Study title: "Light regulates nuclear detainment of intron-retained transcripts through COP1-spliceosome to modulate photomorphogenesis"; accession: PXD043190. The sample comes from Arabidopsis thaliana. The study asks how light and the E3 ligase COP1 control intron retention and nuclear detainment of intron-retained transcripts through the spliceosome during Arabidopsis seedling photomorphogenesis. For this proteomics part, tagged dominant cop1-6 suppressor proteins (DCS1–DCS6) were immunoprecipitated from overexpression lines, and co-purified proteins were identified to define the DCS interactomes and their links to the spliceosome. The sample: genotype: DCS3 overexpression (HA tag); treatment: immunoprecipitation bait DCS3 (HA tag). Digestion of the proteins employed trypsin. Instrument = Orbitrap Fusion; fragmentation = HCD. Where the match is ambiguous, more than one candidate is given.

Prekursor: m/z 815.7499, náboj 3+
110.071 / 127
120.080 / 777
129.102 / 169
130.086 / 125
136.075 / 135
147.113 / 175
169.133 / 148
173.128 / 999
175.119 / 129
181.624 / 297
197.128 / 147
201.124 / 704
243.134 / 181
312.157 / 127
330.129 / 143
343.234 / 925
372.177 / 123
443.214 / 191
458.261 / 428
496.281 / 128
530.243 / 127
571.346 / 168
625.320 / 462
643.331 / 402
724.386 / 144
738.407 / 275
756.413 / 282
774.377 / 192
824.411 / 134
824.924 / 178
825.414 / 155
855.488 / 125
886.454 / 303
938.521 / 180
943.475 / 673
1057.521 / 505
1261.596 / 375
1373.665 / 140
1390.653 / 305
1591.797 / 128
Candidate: SIIEEALVTVEGFNGGEEIDPVK - 99%
Mods: none
Molecular formula: C108H173N25O39
Precursor error: -1.8 ppm
Intensity explained: 79%
Bond coverage: 12 of 22
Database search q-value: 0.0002
Order not shown by the fragments: S1-I2, I3-A6, T9-V10, E11-F13, G16-E18, P21-V22
Assignments:
imm(F): 120.080
y1-H2O: 129.102
y1-NH3: 130.086
y1: 147.113
internal PV-CO: 169.133
a2: 173.128
internal PV: 197.128
b2: 201.124
internal IE: 243.134
internal DPV: 312.157
internal EEA: 330.129
y3: 343.234
internal IEE: 372.177
internal IEEA: 443.214
y4: 458.261
y5: 571.346
b6-H2O: 625.320
b6: 643.331
b7-H2O: 738.407
b7: 756.413
b8: 855.488
y8: 886.454
b9-H2O: 938.521
y9: 943.475
y10: 1057.521
y13: 1390.653